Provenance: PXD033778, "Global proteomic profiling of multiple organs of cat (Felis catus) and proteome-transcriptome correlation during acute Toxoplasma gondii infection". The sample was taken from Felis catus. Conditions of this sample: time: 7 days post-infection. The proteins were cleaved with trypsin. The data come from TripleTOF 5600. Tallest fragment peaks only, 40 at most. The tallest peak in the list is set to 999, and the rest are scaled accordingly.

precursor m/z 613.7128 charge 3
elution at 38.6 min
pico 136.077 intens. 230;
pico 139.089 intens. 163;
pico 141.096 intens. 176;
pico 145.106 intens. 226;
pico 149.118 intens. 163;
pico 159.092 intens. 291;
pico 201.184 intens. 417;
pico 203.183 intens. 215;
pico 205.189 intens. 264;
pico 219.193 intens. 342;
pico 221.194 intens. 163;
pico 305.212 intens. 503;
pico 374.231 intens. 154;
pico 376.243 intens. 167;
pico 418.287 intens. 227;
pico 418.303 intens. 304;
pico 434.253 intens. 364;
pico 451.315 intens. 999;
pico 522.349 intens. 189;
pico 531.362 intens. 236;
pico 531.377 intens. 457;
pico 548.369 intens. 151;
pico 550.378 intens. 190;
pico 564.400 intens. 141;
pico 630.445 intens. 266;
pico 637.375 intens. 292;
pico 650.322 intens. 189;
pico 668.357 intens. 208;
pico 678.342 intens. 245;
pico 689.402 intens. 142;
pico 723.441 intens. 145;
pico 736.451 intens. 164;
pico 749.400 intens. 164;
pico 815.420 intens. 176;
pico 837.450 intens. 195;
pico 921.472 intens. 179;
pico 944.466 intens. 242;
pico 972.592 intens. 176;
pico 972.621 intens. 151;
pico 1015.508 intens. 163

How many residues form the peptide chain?
Its length is 12 residues.

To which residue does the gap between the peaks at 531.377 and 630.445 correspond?
The two peaks differ by 99.068; this matches valine (V), residue mass 99.068.

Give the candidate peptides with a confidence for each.
(+304.21)-LIVTSATLDAVK(+304.21)
ID confidence: 99%

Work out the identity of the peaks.
451.315 (y1); 550.378 (y2); 736.451 (y4); 418.303 (b1); 531.377 (b2); 630.445 (b3); 972.592 (b7-H2O); 305.212 (cleaved tag)

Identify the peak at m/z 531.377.
m/z 531.377 = b2; the first 2 residues (LI), charge 1+.

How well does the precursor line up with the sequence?
Error in ppm: -9.4 (calculated m/z 613.7186).

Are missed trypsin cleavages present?
None.

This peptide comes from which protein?
RNA helicase (DHX8, A0ABI7Y9P8), residues 714 to 725.